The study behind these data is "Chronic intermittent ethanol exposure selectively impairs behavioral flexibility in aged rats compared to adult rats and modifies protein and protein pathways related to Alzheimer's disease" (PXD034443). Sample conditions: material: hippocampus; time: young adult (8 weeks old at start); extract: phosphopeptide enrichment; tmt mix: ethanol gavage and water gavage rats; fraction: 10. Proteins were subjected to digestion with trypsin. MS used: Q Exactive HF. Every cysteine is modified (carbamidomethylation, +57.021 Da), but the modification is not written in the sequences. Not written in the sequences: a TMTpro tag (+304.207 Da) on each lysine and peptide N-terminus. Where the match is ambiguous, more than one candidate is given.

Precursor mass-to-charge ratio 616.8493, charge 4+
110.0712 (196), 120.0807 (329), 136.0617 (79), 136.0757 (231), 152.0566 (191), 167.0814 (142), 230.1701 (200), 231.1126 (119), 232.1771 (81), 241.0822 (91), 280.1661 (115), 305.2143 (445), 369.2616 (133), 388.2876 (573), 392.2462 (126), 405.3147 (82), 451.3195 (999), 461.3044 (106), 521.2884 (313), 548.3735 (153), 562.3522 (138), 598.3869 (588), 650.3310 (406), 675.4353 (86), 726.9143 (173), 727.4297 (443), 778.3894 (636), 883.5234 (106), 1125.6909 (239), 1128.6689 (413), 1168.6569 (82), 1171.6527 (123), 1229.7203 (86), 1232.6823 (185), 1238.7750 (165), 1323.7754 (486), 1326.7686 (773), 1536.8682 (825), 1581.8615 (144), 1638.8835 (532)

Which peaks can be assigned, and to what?
451.32 (y1) | 598.39 (y2) | 727.43 (y3) | 883.52 (y5) | 392.25 (b1) | 521.29 (b2) | 650.33 (b3) | 778.39 (b4) | 1323.78 (b6) | 726.91 (b7²⁺) | 1581.86 (b8) | 1638.88 (b9) | 1232.68 (precursor²⁺) | 562.35 (int(KE)) | 675.44 (int(LKE)) | 120.08 (Imm-F) | 305.21 (tag ion)

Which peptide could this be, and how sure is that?
SEEQLKEEGVEFK, probability 99%

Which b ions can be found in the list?
b1, b2, b3, b4, b6, b7, b8 and b9.

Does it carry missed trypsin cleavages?
Missed cleavage count: 1; located after K6.

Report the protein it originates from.
Dihydrolipoyl dehydrogenase, mitochondrial (Dld, Q6P6R2), residues 405 to 417.